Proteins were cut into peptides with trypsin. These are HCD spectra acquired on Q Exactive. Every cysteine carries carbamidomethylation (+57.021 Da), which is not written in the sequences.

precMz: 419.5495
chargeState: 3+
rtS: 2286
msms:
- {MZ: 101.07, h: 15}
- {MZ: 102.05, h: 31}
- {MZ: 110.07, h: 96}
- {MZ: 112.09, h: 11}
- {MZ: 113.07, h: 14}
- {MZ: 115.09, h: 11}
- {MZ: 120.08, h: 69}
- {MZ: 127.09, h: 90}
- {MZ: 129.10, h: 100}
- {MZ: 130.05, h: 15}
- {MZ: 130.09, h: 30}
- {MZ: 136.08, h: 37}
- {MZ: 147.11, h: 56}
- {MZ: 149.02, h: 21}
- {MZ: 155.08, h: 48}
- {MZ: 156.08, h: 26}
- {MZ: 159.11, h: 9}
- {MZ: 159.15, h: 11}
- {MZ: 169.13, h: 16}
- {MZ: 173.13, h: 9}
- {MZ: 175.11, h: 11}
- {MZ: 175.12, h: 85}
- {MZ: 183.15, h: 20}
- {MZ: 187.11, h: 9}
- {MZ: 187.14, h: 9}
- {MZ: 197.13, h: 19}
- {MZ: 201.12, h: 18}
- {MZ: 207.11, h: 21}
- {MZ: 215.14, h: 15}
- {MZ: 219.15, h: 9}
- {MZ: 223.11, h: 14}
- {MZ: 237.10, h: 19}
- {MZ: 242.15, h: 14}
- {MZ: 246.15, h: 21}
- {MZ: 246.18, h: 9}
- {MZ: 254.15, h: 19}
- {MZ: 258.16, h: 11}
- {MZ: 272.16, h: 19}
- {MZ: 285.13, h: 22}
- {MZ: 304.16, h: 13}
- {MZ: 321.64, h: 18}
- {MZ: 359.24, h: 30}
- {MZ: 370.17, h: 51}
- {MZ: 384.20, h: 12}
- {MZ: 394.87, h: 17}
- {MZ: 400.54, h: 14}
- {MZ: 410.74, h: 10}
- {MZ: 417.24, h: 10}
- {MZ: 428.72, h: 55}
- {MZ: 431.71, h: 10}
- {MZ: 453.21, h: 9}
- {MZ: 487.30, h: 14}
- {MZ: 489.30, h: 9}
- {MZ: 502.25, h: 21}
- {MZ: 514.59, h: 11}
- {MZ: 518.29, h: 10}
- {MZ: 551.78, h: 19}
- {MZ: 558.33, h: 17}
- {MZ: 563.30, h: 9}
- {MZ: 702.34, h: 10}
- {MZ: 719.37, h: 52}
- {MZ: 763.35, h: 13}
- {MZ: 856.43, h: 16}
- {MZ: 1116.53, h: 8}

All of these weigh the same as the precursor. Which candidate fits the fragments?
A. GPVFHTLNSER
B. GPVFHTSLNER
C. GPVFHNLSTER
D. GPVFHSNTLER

D = GPVFHSNTLER.

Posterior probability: 99%
Identified fragments:
- y(1), 175.12
- y(2), 304.16
- y(3), 417.24
- y(4), 518.29
- y(6), 719.37
- y(7), 856.43
- y(7) 2+, 428.72
- y(8) 2+, 502.25
- y(9) 2+, 551.78
- y(10) 3+, 400.54
- b(2), 155.08
- b(3), 254.15
- y(6)-NH3, 702.34
- a(2), 127.09
- VFH internal, 384.20
- immonium E, 102.05
- immonium H, 110.07
- immonium R-NH3, 112.09
- immonium F, 120.08